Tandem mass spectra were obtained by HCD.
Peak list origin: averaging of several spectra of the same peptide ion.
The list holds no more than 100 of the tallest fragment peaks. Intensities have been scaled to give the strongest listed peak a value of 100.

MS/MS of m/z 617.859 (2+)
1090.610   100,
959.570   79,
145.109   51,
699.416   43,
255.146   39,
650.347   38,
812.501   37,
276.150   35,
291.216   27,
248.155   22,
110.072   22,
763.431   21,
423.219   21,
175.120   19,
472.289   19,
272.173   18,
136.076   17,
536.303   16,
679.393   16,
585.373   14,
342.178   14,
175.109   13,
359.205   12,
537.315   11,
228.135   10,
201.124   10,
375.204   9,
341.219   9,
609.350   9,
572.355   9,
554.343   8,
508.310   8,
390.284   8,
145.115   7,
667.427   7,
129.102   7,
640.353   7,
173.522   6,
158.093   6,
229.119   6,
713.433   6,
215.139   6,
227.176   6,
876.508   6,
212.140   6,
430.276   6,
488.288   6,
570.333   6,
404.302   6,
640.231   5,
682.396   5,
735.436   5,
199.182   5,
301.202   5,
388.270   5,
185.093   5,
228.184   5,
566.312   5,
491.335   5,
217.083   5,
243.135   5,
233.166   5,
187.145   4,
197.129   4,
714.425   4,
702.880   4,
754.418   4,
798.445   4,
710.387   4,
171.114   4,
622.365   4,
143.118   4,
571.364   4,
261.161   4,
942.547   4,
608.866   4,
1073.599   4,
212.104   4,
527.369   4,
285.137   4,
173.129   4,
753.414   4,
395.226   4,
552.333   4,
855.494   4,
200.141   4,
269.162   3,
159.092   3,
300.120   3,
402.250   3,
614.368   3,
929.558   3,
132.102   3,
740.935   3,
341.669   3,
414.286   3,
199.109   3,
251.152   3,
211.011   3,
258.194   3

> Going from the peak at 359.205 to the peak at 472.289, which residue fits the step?
The observed gap, 113.084, agrees with the residue mass of leucine or isoleucine (L/I), 113.084.

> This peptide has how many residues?
Length: 9 residues.

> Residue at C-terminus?
Arginine [R].

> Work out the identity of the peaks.
y1 +R (175.120) | y2 +P (272.173) | y3 +S (359.205) | y4 +L (472.289) | y5 +L (585.373) | y6 +N (699.416) | y7 +L (812.501) | y8 +F (959.570) | b1 +[iTRAQ4plex]-M (276.150) | b2 +F (423.219) | b3 +L (536.303) | b4 +N (650.347) | b5 +L (763.431) | b6 +L (876.508) | y1-NH3 (158.093) | y2-NH3 (255.146) | y3-NH3 (342.178) | y4-NH3^2 (228.135) | y6-NH3 (682.396) | y8-NH3 (942.547) | a1 (248.155) | a2 (395.226) | a3 (508.310) | a5 (735.436) | parent-NH3^2 (609.350) | LS-CO internal (173.129) | SP internal (185.093) | LL-CO internal (199.182) | LS internal (201.124) | LL internal (227.176) | FL-CO internal (233.166) | FL internal (261.161) | LNL internal (341.219) | FLN internal (375.204) | FLNL internal (488.288) | tag ion (145.109) | b3+i (537.315)

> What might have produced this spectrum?
[iTRAQ4plex]-MFLNLLSPR, probability 0.99

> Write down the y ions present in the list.
y1, y2, y3, y4, y5, y6, y7 and y8.

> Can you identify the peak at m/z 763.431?
The ion b5 accounts for m/z 763.431: the first 5 residues (MFLNL), charge 1+.